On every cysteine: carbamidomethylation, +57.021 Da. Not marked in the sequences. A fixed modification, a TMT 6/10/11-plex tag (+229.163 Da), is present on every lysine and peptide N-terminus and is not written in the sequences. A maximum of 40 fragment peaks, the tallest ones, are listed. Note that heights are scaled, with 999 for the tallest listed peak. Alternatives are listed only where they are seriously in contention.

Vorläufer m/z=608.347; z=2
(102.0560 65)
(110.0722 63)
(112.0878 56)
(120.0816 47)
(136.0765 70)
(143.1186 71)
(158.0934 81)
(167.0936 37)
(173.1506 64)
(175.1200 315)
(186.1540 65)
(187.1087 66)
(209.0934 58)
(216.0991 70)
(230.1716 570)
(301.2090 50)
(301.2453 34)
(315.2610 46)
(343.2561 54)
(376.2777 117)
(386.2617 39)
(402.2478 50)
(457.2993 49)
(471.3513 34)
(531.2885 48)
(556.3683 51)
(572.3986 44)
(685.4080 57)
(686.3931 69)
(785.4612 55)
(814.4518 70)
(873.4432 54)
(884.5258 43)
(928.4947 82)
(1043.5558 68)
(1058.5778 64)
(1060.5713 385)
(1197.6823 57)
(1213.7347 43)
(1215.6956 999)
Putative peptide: LNVEENIR - 99%
Modified residues: only the fixed ones
Peak identities: y1 = 175.1200, y3 = 402.2478, y4 = 531.2885, y7 = 873.4432, b1 = 343.2561, b2 = 457.2993, b3 = 556.3683, b4 = 685.4080, b5 = 814.4518, b6 = 928.4947, y1-NH3 = 158.0934, a1 = 315.2610, prec = 1215.6956, immonium E = 102.0560, immonium R-NH3 = 112.0878, whole tag = 230.1716

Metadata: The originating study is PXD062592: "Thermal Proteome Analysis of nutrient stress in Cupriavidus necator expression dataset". This one is from Cupriavidus necator H16. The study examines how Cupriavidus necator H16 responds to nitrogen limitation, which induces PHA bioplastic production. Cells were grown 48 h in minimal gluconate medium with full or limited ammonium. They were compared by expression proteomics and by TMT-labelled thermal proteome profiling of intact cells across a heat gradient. Sample details: strain: H16; material: cells. Protease: trypsin. Instrument | Q Exactive. These are deconvoluted peaks, so an ion of higher charge, the precursor included, can appear at its 1+ m/z.